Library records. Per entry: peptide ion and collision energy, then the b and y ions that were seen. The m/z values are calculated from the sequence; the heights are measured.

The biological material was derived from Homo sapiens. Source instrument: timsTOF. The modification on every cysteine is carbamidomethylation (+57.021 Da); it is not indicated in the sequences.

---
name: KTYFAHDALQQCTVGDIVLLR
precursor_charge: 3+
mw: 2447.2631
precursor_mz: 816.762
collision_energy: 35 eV
ions:
- [401.287, 62, "y3"]
- [432.206, 58, "b7^2+"]
- [467.725, 73, "b8^2+"]
- [500.355, 33, "y4"]
- [524.267, 49, "b9^2+"]
- [540.282, 77, "b4"]
- [588.296, 76, "b10^2+"]
- [611.319, 58, "b5"]
- [613.440, 51, "y5"]
- [637.350, 42, "y11^2+"]
- [652.325, 56, "b11^2+"]
- [701.380, 23, "y12^2+"]
- [728.466, 43, "y6"]
- [732.340, 77, "b12^2+"]
- [748.378, 47, "b6"]
- [782.864, 51, "b13^2+"]
- [785.488, 100, "y7"]
- [832.398, 61, "b14^2+"]
- [850.954, 36, "y15^2+"]
- [860.909, 43, "b15^2+"]
- [863.405, 31, "b7"]
- [884.556, 61, "y8"]
- [919.483, 39, "y16^2+"]
- [934.442, 61, "b8"]
- [974.965, 27, "b17^2+"]
- [985.604, 38, "y9"]
- [1024.499, 48, "b18^2+"]
- [1047.526, 56, "b9"]
- [1081.041, 65, "b19^2+"]
- [1110.068, 58, "y19^2+"]
- [1145.635, 15, "y10"]
- [1175.584, 31, "b10"]
- [1273.693, 79, "y11"]

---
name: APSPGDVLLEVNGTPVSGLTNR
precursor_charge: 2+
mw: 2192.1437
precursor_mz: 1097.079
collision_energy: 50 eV
ions:
- [390.210, 96, "y3"]
- [410.203, 59, "b5"]
- [624.299, 59, "b7"]
- [737.383, 100, "b8"]
- [843.468, 65, "y8"]
- [979.509, 28, "b10"]
- [1078.578, 86, "b11"]

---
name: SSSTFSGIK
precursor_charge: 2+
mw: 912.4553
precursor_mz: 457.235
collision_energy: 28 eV
ions:
- [317.218, 56, "y3"]
- [404.250, 71, "y4"]
- [551.319, 100, "y5"]
- [652.366, 52, "y6"]
- [654.273, 44, "b7"]
- [739.398, 77, "y7"]
- [826.430, 41, "y8"]

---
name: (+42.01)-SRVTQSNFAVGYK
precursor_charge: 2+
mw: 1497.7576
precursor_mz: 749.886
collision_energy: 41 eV
ions:
- [286.151, 48, "b2"]
- [367.198, 100, "y3"]
- [466.266, 67, "y4"]
- [815.401, 28, "b7"]
- [1033.506, 41, "b9"]
- [1132.575, 37, "b10"]

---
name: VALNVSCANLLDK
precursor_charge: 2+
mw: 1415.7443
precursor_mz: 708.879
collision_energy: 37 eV
ions:
- [262.140, 37, "y2"]
- [284.197, 37, "b3"]
- [375.224, 38, "y3"]
- [398.240, 73, "b4"]
- [488.308, 37, "y4"]
- [497.308, 39, "b5"]
- [584.340, 25, "b6"]
- [602.351, 60, "y5"]
- [673.388, 36, "y6"]
- [815.408, 52, "b8"]
- [833.419, 53, "y7"]
- [920.451, 58, "y8"]
- [1019.519, 28, "y9"]
- [1042.535, 25, "b10"]
- [1133.562, 100, "y10"]
- [1246.646, 30, "y11"]

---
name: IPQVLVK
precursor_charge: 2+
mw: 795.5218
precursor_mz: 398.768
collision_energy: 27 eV
ions:
- [339.203, 61, "b3"]
- [359.265, 71, "y3"]
- [438.271, 32, "b4"]
- [458.334, 40, "y4"]
- [586.392, 68, "y5"]
- [683.445, 100, "y6"]

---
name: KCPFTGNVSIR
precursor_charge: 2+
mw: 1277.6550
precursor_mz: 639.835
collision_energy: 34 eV
ions:
- [375.235, 61, "y3"]
- [533.254, 40, "b4"]
- [634.302, 100, "b5"]
- [645.368, 44, "y6"]
- [746.416, 17, "y7"]
- [893.484, 53, "y8"]
- [990.537, 98, "y9"]

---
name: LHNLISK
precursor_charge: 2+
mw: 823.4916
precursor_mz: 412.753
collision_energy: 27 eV
ions:
- [234.145, 89, "y2"]
- [251.150, 68, "b2"]
- [365.193, 100, "b3"]
- [460.313, 74, "y4"]
- [478.277, 97, "b4"]
- [574.356, 85, "y5"]
- [591.361, 64, "b5"]
- [711.415, 97, "y6"]

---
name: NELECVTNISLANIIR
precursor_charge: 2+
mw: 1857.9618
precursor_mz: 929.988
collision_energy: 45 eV
ions:
- [244.093, 74, "b2"]
- [357.177, 70, "b3"]
- [486.219, 92, "b4"]
- [515.330, 58, "y4"]
- [586.367, 83, "y5"]
- [646.250, 84, "b5"]
- [699.451, 27, "y6"]
- [745.319, 42, "b6"]
- [786.483, 62, "y7"]
- [846.366, 63, "b7"]
- [899.567, 43, "y8"]
- [960.409, 27, "b8"]
- [1013.610, 27, "y9"]
- [1073.493, 9, "b9"]
- [1114.658, 100, "y10"]
- [1213.726, 16, "y11"]
- [1373.757, 29, "y12"]
- [1502.800, 39, "y13"]